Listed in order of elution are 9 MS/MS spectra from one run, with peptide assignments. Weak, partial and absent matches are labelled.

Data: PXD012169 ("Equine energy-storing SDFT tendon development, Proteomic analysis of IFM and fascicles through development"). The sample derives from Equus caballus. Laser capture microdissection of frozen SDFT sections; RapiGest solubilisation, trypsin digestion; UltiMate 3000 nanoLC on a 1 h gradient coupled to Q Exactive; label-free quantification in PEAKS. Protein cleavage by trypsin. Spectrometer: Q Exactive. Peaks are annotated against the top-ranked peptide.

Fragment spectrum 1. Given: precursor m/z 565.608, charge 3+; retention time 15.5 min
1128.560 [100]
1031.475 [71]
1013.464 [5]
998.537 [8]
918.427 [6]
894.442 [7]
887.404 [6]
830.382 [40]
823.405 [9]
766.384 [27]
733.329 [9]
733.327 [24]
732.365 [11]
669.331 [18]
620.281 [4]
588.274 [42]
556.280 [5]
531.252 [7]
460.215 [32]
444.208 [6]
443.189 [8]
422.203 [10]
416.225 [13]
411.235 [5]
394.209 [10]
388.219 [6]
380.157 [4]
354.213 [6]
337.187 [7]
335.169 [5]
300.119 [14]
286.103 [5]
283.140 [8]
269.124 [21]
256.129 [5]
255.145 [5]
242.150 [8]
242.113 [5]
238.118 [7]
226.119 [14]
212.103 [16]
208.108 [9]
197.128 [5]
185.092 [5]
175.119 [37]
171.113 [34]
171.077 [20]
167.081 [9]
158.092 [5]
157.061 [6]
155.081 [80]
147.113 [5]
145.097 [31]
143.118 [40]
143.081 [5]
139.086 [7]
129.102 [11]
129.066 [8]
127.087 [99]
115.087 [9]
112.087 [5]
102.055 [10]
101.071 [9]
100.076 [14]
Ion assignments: none made
Top candidate: not identified

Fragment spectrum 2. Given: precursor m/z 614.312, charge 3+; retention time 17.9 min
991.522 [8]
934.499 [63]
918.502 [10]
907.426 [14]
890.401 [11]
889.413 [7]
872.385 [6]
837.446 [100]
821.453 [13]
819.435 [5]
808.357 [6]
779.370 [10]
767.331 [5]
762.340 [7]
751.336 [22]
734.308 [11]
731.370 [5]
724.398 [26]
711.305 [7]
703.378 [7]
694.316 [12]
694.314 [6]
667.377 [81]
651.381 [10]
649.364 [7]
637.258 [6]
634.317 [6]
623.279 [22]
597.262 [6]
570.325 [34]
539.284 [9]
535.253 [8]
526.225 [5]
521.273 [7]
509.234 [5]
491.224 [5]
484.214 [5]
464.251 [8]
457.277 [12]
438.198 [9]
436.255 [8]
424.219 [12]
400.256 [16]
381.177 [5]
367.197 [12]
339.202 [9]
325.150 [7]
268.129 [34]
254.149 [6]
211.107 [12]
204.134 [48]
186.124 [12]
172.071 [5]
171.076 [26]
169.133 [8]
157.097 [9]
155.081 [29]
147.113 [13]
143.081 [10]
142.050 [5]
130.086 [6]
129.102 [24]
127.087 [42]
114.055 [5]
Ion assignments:
y1 147.11
y2 204.13
y4 400.26
y5 457.28
y6 570.33
y7 667.38
y8 724.40
y9 837.45
y10 934.50
y11 991.52
b2 157.10
b3 254.15
b4 367.20
b5 424.22
b6 521.27
b9 779.37
b11 907.43
y1-NH3 130.09
y2-H2O 186.12
b9-NH3 762.34
b11-H2O 889.41
b11-NH3 890.40
a2 129.10
a4 339.20
int. GP-CO 127.09
int. P[+15.9949]G-CO 143.08
int. GP 155.08
int. P[+15.9949]G 171.08
int. GN 172.07
int. PP[+15.9949] 211.11
int. GPP[+15.9949] 268.13
int. GPP[+15.9949]G 325.15
int. P[+15.9949]GPP[+15.9949] 381.18
int. P[+15.9949]GPP[+15.9949]G 438.20
int. PP[+15.9949]GPV 464.25
int. PSGNAG 484.21
int. PP[+15.9949]GPSG 509.23
int. P[+15.9949]GPSGN 526.23
int. PP[+15.9949]GPP[+15.9949]G 535.25
Top candidate: VGPP[+15.9949]GPSGNAGPP[+15.9949]GPP[+15.9949]GPVGK - moderate, 70%

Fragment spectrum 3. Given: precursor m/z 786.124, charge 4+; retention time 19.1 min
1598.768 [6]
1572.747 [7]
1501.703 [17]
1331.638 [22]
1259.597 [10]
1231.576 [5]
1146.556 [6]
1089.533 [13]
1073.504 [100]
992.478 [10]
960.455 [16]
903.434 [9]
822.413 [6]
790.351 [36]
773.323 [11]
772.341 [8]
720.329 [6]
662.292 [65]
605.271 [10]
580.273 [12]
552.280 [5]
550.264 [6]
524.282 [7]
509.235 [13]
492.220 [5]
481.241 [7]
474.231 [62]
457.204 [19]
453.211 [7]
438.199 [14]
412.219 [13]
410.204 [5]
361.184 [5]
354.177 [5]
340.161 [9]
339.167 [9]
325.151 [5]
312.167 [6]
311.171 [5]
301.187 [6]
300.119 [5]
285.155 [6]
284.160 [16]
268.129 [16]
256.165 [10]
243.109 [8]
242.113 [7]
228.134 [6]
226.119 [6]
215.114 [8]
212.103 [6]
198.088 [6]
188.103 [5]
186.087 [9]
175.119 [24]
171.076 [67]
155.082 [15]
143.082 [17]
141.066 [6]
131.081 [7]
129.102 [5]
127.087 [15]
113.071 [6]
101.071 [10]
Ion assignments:
y1 175.12
y3 361.18
y4 474.23
y5 605.27
y6 662.29
y7 790.35
y8 903.43
y9 960.46
y10 1073.50
y12 1231.58
y25^2 1146.56
b3 186.09
b4 243.11
b5 340.16
b6 453.21
b17 1331.64
b19 1501.70
b20 1598.77
y4-NH3 457.20
y7-H2O 772.34
y7-NH3 773.32
b7-H2O 492.22
a4 215.11
a5 312.17
int. GP-CO 127.09
int. AA 143.08
int. GP 155.08
int. P[+15.9949]G 171.08
int. AGP 226.12
int. GAP[+15.9949] 242.11
int. GPP[+15.9949] 268.13
int. P[+15.9949]GL 284.16
int. P[+15.9949]GE 300.12
int. GPP[+15.9949]G 325.15
int. AGPP[+15.9949] 339.17
int. PAGAP[+15.9949] 410.20
int. P[+15.9949]GLQ 412.22
int. P[+15.9949]GPP[+15.9949]G 438.20
int. P[+15.9949]GPP[+15.9949]GA 509.24
Q immonium 101.07
Top candidate: GGAGPP[+15.9949]GPEGGKGPAGAP[+15.9949]GPP[+15.9949]GAAGTP[+15.9949]GLQGMP[+15.9949]GER - moderate, 65%

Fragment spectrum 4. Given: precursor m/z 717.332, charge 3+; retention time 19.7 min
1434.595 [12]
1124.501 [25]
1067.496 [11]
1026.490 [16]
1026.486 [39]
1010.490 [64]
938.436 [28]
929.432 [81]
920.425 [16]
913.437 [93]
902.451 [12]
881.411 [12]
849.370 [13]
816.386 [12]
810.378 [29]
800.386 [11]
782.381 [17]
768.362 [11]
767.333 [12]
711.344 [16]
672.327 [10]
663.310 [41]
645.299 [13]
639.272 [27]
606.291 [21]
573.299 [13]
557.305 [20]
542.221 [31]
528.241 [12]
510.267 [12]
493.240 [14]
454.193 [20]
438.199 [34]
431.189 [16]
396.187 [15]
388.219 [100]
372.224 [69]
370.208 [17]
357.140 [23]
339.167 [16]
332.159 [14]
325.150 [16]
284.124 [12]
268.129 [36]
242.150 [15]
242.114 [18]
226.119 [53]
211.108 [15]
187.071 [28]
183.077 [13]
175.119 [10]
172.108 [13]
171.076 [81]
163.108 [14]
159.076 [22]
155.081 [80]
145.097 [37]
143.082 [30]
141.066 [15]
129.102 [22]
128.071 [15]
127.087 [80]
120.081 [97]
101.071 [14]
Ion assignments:
y4 388.22
y6 573.30
y9 816.39
y10 929.43
y11 1026.49
b2 187.07
b4 357.14
b5 454.19
b10 849.37
b13 1124.50
y1-H2O 129.10
y4-H2O 370.21
a2 159.08
int. GPA 226.12
int. P[+15.9949]GA 242.11
int. P[+15.9949]GP 268.13
int. GPP[+15.9949]G 325.15
int. P[+15.9949]GPA 339.17
int. P[+15.9949]GPAG 396.19
int. P[+15.9949]GPP[+15.9949]G 438.20
int. PP[+15.9949]GPAG 493.24
int. P[+15.9949]GADGQ 542.22
Q immonium 101.07
F immonium 120.08
Top candidate: GEP[+15.9949]GPP[+15.9949]GPAGFAGPP[+15.9949]GADGQP[+15.9949]GAK - very low, 30%

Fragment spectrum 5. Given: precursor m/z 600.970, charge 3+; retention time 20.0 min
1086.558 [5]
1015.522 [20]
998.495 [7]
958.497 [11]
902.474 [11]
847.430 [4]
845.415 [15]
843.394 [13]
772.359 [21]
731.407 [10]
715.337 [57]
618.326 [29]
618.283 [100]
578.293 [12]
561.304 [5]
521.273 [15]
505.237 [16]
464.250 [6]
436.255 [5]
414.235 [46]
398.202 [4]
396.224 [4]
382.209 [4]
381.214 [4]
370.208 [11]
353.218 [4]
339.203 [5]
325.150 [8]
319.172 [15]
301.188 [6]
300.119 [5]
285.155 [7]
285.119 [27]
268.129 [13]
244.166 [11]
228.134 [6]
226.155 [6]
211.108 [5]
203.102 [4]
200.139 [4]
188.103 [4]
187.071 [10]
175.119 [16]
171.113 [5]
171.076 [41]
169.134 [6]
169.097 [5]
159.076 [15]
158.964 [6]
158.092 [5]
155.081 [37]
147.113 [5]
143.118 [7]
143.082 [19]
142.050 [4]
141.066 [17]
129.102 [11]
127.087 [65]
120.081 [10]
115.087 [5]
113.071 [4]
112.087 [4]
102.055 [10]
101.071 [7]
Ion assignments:
y1 175.12
y3 319.17
y5 505.24
y6 618.28
y7 715.34
y8 772.36
y9 843.39
b2 155.08
b3 268.13
b4 325.15
b6 521.27
b7 578.29
b10 845.42
b11 958.50
b13 1086.56
y1-NH3 158.09
a2 127.09
int. P[+15.9949]G-CO 143.08
int. GL-CO 143.12
int. GE-CO 159.08
int. P[+15.9949]G 171.08
int. GL 171.11
int. GE 187.07
int. PP[+15.9949] 211.11
int. P[+15.9949]GE 300.12
int. LAGP 339.20
int. PP[+15.9949]GL 381.21
int. PP[+15.9949]GPV 464.25
E immonium 102.06
R-NH3 immonium 112.09
Top candidate: GPP[+15.9949]GPVGPP[+15.9949]GLAGPP[+15.9949]GESGR - moderate, 65%

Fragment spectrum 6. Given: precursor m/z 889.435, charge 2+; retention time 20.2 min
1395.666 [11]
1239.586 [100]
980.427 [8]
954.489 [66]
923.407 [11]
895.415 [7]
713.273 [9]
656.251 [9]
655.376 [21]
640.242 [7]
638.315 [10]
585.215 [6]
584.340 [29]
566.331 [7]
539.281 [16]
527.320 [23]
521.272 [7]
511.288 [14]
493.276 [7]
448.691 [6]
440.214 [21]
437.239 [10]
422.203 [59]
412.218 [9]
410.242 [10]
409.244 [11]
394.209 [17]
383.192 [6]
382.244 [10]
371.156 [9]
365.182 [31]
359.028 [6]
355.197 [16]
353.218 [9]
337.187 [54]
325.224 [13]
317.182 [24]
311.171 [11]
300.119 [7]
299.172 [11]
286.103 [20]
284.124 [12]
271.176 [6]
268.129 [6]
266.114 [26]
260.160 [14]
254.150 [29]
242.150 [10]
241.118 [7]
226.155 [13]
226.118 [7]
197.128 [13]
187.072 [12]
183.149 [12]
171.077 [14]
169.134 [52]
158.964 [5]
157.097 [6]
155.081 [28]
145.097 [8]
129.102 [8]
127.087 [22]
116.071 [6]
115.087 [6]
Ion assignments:
y2 260.16
y3 317.18
y5 527.32
y6 584.34
y7 655.38
y10 954.49
y13 1239.59
y15 1395.67
b2 187.07
b3 284.12
b4 383.19
b5 440.21
b6 539.28
y1-H2O 129.10
y2-H2O 242.15
y3-H2O 299.17
y9-H2O^2 412.22
b3-H2O 266.11
b4-H2O 365.18
b5-H2O 422.20
b6-H2O 521.27
a4 355.20
a6 511.29
int. GP-CO 127.09
int. GP 155.08
int. VG 157.10
int. PV-CO 169.13
int. P[+15.9949]G 171.08
int. PV 197.13
int. AGP 226.12
int. GPV 254.15
int. P[+15.9949]GD 286.10
int. P[+15.9949]GE 300.12
int. GPVG 311.17
int. PVGV 353.22
int. P[+15.9949]GEA 371.16
int. P[+15.9949]GDP[+15.9949]GE 585.22
Top candidate: EGPVGVP[+15.9949]GDP[+15.9949]GEAGPIGP[+15.9949]K - moderate, 70%

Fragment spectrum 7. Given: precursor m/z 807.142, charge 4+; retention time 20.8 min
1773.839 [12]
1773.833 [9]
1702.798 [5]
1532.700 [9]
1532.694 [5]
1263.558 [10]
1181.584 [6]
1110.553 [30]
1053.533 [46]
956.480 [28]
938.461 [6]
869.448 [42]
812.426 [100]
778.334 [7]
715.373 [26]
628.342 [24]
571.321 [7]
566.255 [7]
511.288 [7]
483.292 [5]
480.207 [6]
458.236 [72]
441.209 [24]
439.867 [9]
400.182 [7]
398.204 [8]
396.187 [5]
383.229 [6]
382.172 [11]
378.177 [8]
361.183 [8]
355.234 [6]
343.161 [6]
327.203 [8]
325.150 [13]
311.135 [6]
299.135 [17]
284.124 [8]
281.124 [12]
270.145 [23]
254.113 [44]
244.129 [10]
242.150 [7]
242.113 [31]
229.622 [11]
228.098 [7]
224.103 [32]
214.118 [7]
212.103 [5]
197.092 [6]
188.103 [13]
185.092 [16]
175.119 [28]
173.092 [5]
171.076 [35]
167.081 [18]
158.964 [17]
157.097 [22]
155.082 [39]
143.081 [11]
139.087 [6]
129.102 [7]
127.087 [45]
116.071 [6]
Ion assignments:
y1 175.12
y3 361.18
y4 458.24
y4^2 229.62
y5 571.32
y6 628.34
y7 715.37
y8 812.43
y9 869.45
y10 956.48
y11 1053.53
y12 1110.55
y13 1181.58
b2 155.08
b3 242.11
b4 299.14
b5 396.19
b7 566.26
b9 778.33
b14 1263.56
b17 1532.70
b19 1702.80
b20 1773.84
y4-NH3 441.21
y8-NH3^2 398.20
y10-H2O 938.46
b3-H2O 224.10
b4-H2O 281.12
b5-H2O 378.18
a2 127.09
a3 214.12
int. GV-CO 129.10
int. P[+15.9949]G-CO 143.08
int. GV 157.10
int. PS-H2O 167.08
int. P[+15.9949]G 171.08
int. TA 173.09
int. PS 185.09
int. LGA 242.15
int. P[+15.9949]GV 270.15
int. PGE 284.12
int. GPP[+15.9949]G 325.15
int. GVLG 327.20
int. AP[+15.9949]GT 343.16
int. P[+15.9949]GVL 383.23
int. P[+15.9949]GTAG 400.18
int. PP[+15.9949]GPD 480.21
int. P[+15.9949]GVLGA 511.29
Top candidate: GPSGPP[+15.9949]GPDGNKGEP[+15.9949]GVLGAP[+15.9949]GTAGPSGPSGLPGER - moderate, 70%

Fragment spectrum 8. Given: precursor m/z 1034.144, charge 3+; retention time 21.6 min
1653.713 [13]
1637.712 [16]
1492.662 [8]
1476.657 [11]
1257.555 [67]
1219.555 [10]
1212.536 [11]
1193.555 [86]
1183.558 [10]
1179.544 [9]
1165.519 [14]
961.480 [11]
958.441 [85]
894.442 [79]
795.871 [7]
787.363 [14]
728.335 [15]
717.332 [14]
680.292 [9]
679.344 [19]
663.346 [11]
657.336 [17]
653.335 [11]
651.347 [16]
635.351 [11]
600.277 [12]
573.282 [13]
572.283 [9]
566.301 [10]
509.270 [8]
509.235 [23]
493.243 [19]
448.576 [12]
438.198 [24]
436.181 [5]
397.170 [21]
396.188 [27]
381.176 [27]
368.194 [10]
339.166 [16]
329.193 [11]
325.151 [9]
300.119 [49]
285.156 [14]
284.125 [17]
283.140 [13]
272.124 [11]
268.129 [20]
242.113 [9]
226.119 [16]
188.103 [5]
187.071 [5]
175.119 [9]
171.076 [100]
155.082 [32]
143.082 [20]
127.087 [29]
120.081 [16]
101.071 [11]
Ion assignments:
y1 175.12
y3 329.19
y5 573.28
y7 717.33
y10 958.44
y13 1257.56
y17 1653.71
b8 663.35
y6-CH4SO 566.30
y7-CH4SO 653.34
y10-CH4SO 894.44
y13-CH4SO 1193.56
y16-CH4SO 1492.66
a8 635.35
int. PGA 226.12
int. GAP[+15.9949] 242.11
int. P[+15.9949]GP 268.13
int. GPQ 283.14
int. P[+15.9949]GE 300.12
int. GPP[+15.9949]G 325.15
int. PGAP[+15.9949] 339.17
int. P[+15.9949]GPQ 396.19
int. PP[+15.9949]GE 397.17
int. P[+15.9949]GPPGA 493.24
int. P[+15.9949]GPQGF 600.28
Q immonium 101.07
F immonium 120.08
Top candidate: GLP[+15.9949]GPPGAP[+15.9949]GPQGFQGPP[+15.9949]GEP[+15.9949]GEP[+15.9949]GASGPM[+15.9949]GPR - very low, 25%; or GLP[+15.9949]GPP[+15.9949]GAP[+15.9949]GPQGFQGPPGEP[+15.9949]GEP[+15.9949]GASGPM[+15.9949]GPR - very low, 10%

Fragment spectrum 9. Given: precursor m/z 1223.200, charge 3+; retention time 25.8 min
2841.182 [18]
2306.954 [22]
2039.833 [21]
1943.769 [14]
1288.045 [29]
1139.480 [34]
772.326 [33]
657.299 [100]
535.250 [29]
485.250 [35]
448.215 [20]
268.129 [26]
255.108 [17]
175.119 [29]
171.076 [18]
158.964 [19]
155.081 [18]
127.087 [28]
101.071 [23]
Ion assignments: none made
Top candidate: none found